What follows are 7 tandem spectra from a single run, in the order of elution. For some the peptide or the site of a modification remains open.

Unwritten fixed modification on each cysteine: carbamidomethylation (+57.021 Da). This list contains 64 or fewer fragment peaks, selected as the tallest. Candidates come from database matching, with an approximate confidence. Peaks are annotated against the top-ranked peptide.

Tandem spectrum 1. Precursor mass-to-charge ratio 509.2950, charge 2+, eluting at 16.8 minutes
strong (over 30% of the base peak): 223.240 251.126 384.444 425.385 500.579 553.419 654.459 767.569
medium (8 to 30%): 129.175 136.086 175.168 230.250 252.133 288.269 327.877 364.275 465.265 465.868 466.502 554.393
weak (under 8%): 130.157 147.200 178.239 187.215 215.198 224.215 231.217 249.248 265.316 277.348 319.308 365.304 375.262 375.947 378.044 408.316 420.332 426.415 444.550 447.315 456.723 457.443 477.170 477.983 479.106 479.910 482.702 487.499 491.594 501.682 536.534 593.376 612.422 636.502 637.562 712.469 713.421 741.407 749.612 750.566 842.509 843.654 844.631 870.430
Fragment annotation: -
Leading candidate: SYLTKHLR
Estimated probability: 60%
Close rivals: other 40%

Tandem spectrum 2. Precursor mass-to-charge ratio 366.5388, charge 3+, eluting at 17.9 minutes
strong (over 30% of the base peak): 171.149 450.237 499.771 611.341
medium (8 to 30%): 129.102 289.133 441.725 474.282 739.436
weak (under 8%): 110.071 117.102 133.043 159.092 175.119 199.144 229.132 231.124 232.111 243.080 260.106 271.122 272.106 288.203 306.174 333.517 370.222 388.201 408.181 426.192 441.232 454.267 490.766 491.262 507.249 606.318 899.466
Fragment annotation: 175.12 y1 +R, 288.20 y2 +L, 474.28 y3 +W, 611.34 y4 +H, 306.17 y4++, 739.44 y5 +K, 370.22 y5++, 899.47 y6 +C, 450.24 y6++, 499.77 y7++ +V, 333.52 y7+++, 199.14 b2 +VV, 229.13 y3-NH3++, 441.73 y6-NH3++, 491.26 y7-NH3++, 606.32 b5-H2O, 171.15 a2, 232.11 int(VC-CO), 260.11 int(VC), 289.13 int(CK), 388.20 int(VCK), 426.19 int(CKH), 110.07 immonium H, 133.04 immonium C(cam), 159.09 immonium W
Leading candidate: VVCKHWLR
Estimated probability: 99%

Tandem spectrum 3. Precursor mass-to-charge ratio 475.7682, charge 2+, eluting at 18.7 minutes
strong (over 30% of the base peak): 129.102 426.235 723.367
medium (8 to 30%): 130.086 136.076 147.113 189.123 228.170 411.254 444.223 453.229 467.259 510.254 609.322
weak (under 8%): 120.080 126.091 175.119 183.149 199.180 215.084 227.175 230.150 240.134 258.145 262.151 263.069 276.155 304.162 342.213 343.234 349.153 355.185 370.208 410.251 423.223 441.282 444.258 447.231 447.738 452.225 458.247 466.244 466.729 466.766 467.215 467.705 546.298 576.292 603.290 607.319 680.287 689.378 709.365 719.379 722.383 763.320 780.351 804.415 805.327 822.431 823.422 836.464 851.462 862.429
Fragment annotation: 147.11 y1 +K, 276.16 y2 +E, 423.22 y3 +F, 510.25 y4 +S, 609.32 y5 +V, 723.37 y6 +N, 851.46 y7 +K, 426.24 y7++, 228.17 b2 +VK, 342.21 b3 +N, 441.28 b4 +V, 129.10 y1-H2O, 130.09 y1-NH3, 258.15 y2-H2O, 466.77 prec-H2O++, 467.26 prec-NH3++, 120.08 immonium F
Leading candidate: VKNVSFEK
Estimated probability: 99%

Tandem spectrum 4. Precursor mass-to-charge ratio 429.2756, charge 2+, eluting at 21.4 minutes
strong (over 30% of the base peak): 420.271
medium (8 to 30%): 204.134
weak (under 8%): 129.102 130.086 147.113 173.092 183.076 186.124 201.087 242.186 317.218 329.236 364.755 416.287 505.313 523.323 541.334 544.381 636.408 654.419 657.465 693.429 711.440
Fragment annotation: 147.11 y1 +K, 204.13 y2 +G, 317.22 y3 +I, 416.29 y4 +V, 544.38 y5 +K, 657.47 y6 +L, 329.24 y6++, 364.76 y7++ +A, 201.09 b2 +EA, 541.33 b5 +LKV, 654.42 b6 +I, 711.44 b7 +G, 129.10 y1-H2O, 130.09 y1-NH3, 186.12 y2-H2O, 183.08 b2-H2O, 523.32 b5-H2O, 636.41 b6-H2O, 693.43 b7-H2O, 173.09 a2, 420.27 prec-H2O++, 242.19 int(LK)
Leading candidate: EALKVIGK
Estimated probability: 99%

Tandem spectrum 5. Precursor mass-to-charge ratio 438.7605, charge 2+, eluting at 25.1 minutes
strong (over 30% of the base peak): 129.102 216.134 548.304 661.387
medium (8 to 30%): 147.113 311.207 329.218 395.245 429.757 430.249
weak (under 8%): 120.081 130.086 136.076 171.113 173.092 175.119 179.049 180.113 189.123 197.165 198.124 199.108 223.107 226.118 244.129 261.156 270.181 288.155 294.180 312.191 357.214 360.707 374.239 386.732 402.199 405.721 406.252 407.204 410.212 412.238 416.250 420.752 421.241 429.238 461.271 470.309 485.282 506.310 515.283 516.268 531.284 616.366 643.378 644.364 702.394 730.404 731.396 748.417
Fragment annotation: 147.11 y1 +K, 261.16 y2 +N, 374.24 y3 +L, 461.27 y4 +S, 548.30 y5 +S, 661.39 y6 +L, 395.25 y7++ +K, 216.13 b2 +SK, 329.22 b3 +L, 416.25 b4 +S, 616.37 b6 +SL, 730.40 b7 +N, 129.10 y1-H2O, 130.09 y1-NH3, 244.13 y2-NH3, 357.21 y3-NH3, 643.38 y6-H2O, 644.36 y6-NH3, 386.73 y7-NH3++, 198.12 b2-H2O, 199.11 b2-NH3, 311.21 b3-H2O, 312.19 b3-NH3, 429.76 prec-H2O++, 430.25 prec-NH3++, 288.16 int(LSS), 402.20 int(SSLN)
Leading candidate: SKLSSLNK
Estimated probability: 99%

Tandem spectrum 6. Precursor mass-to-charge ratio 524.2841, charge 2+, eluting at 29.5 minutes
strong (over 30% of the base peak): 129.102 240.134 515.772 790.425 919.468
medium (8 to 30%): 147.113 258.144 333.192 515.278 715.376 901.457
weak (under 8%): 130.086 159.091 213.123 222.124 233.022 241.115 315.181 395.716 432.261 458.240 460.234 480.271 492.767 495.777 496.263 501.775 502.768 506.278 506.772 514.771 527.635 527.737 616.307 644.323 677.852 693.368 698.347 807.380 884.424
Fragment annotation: 147.11 y1 +K, 333.19 y2 +W, 432.26 y3 +V, 693.37 y5 +NF, 790.43 y6 +P, 395.72 y6++, 919.47 y7 +E, 460.23 y7++, 258.14 b2 +KE, 616.31 b5 +PNF, 715.38 b6 +V, 901.46 b7 +W, 129.10 y1-H2O, 130.09 y1-NH3, 315.18 y2-H2O, 240.13 b2-H2O, 241.12 b2-NH3, 698.35 b6-NH3, 884.42 b7-NH3, 515.28 prec-H2O++, 515.77 prec-NH3++, 458.24 int(PNFV), 644.32 int(PNFVW), 159.09 immonium W
Leading candidate: KEPNFVWK
Estimated probability: 99%

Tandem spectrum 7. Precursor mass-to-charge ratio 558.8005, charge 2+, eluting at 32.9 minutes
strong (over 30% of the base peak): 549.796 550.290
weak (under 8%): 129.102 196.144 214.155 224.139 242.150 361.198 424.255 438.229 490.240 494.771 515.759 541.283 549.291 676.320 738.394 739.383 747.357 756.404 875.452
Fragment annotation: 361.20 y2 +WR, 490.24 y3 +E, 676.32 y4 +W, 747.36 y5 +A, 875.45 y6 +K, 438.23 y6++, 494.77 y7++ +L, 242.15 b2 +QL, 756.40 b6, 224.14 b2-H2O, 424.26 b4-NH3, 738.39 b6-H2O, 739.38 b6-NH3, 214.16 a2, 549.80 prec-H2O++, 550.29 prec-NH3++
Leading candidate: QLKAWEWR
Estimated probability: 99%

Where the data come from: Sample details: run type: standard. Fragment ions were generated by HCD. No biological sample was used; the peptides were synthesised.